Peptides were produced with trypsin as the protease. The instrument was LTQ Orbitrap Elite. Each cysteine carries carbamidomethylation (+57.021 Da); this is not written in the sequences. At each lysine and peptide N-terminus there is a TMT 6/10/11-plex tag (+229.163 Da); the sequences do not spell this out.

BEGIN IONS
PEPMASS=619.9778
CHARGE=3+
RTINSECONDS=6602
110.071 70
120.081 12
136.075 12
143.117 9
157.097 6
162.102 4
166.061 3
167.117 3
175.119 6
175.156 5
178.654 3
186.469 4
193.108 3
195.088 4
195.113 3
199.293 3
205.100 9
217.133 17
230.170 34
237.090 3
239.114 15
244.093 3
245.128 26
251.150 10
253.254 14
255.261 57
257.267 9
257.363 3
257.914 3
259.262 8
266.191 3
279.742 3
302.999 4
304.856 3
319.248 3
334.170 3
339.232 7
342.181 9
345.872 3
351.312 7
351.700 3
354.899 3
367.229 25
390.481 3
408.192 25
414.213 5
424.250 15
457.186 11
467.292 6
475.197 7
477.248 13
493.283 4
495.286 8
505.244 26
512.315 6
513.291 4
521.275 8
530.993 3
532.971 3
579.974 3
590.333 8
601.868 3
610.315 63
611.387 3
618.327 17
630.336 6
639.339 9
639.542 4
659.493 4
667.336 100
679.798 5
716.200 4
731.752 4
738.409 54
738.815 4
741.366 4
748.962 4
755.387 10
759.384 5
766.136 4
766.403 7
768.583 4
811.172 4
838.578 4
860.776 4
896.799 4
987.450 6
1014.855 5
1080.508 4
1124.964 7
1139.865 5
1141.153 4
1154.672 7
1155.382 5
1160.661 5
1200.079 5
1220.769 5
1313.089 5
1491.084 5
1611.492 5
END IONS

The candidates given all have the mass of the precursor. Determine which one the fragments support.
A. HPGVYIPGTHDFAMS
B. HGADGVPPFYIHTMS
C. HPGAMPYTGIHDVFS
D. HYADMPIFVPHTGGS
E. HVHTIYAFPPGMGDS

Choice B (HGADGVPPFYIHTMS).

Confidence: near certain
Matched peaks: 237.09 [y2] | 475.20 [y4] | 367.23 [b1] | 424.25 [b2] | 495.29 [b3] | 610.32 [b4] | 667.34 [b5] | 334.17 [b5 2+] | 766.40 [b6] | 457.19 [y4-H2O] | 339.23 [a1] | 467.29 [a3] | 639.34 [a5] | 738.41 [a6] | 244.09 [int GAD] | 342.18 [int PPF] | 408.19 [int PFY] | 414.21 [int YIH] | 505.24 [int PPFY] | 521.28 [int PFYI] | 618.33 [int PPFYI] | 755.39 [int PPFYIH] | 759.38 [int PFYIHT] | 110.07 [imm. H] | 120.08 [imm. F] | 136.08 [imm. Y] | 230.17 [intact tag]